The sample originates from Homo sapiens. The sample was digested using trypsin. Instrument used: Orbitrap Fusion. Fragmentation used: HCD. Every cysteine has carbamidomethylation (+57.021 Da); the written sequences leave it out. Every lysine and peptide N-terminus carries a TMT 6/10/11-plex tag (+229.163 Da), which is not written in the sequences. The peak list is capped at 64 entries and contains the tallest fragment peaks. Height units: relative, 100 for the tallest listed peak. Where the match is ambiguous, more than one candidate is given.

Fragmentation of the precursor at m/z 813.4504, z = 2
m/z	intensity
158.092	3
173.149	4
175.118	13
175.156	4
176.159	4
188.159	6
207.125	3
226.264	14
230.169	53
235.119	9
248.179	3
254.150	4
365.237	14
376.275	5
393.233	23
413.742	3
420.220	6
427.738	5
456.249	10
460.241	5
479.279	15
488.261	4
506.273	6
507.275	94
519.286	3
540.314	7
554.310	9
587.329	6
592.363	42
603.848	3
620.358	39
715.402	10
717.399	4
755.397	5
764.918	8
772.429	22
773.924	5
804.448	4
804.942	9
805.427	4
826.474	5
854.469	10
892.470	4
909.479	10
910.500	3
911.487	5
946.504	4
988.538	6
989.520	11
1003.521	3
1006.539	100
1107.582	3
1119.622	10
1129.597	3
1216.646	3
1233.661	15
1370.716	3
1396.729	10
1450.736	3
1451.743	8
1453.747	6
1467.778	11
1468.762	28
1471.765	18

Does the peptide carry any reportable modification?
Negative.

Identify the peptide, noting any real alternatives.
YNIPHGPVVGSTR
Probability correct: 0.99
Close rivals: none

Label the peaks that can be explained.
158.092  y1-NH3
175.118  y1
207.125  PH-CO internal
230.169  tag ion
235.119  PH internal
254.150  GPV internal
365.237  a1
393.233  b1
420.220  y4
456.249  b6^2
479.279  a2
488.261  PHGPV internal
507.275  b2
519.286  y5
554.310  b8^2
587.329  PHGPVV internal
592.363  a3
603.848  b9^2
620.358  b3
715.402  y7
755.397  y8-NH3
772.429  y8
804.448  precursor-H2O^2
804.942  precursor-NH3^2
826.474  a5
854.469  b5
909.479  y9
911.487  b6
988.538  y10-H2O
989.520  y10-NH3
1006.539  y10
1119.622  y11
1216.646  y12-NH3
1233.661  y12

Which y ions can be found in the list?
y1, y4, y5, y7, y8, y9, y10, y11 and y12.

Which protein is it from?
Emerin (EMD, P50402), residues 19 to 31.

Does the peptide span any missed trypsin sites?
It has none.

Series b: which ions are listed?
b1, b2, b3, b5, b6, b8 and b9.